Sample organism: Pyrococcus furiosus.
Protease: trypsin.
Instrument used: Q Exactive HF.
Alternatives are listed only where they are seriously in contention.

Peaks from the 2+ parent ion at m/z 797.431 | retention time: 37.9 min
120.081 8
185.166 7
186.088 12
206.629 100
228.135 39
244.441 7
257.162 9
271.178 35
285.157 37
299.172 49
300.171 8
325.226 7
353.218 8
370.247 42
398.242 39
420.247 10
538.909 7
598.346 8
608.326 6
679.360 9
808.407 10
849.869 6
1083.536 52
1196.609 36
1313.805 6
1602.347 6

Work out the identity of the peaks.
420.247 y4, 608.326 y6 +ST, 679.360 y7 +A, 808.407 y8 +E, 1083.536 y11 +GFA, 1196.609 y12 +I, 228.135 b3 +LGG, 299.172 b4 +A, 398.242 b5 +V, 271.178 a4, 370.247 a5, 186.088 internal GGA, 285.157 internal GGAV, 120.081 imm(F)

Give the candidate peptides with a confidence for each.
LGGAVIGFAEASTSSVK
ID confidence: 0.99

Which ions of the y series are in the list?
y4, y6, y7, y8, y11 and y12.